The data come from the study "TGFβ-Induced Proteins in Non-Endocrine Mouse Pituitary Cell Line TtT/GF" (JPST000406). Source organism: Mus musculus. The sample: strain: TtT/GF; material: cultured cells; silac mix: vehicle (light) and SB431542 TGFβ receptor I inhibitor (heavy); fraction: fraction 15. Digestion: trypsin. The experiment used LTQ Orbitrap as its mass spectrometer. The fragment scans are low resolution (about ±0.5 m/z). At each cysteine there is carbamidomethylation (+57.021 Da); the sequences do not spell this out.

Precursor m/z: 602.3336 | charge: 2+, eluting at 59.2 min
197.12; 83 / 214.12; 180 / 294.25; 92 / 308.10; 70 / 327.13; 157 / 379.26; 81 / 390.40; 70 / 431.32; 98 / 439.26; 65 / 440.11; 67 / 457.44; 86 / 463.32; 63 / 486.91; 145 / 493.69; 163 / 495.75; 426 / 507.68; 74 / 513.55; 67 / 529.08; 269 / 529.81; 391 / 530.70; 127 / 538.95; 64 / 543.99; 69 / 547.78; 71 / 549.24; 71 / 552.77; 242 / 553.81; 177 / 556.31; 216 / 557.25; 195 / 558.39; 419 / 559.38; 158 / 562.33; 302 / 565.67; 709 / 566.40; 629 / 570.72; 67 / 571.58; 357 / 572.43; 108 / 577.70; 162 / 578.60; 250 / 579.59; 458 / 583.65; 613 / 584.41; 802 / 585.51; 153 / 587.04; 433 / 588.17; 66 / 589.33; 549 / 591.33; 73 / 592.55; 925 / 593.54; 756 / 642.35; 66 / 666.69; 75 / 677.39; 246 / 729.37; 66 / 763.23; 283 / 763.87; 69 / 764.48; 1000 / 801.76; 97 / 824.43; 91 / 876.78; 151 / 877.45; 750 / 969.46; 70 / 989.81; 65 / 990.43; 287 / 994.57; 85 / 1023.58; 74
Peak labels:
ion	m/z
y2 +LR[+6.0201]	294.25
y3 +H	431.32
y4 +M	562.33
y5 +D	677.39
y6 +S	764.48
y7 +L	877.45
y7++	439.26
y8 +I	990.43
y8++	495.75
y9++ +N	552.77
b2 +VN	214.12
b3 +I	327.13
b6 +LSD	642.35
b9 +MHL	1023.58
y8-H2O++	486.91
b2-NH3	197.12
Sequences that fit:
#1 VNILSDMHLR[+6.0201] - 99%
PTMs: a heavy SILAC label on R10
Chemical formula: C45[13C]6H88N16O15S
Monoisotopic mass: 1202.6537 Da
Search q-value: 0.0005
Protein: RNA-binding protein FXR1 (Fxr1, Q61584)
Position in protein: 181-190
Protein's organism: Mus musculus
Precursor neutral mass: 1202.653 Da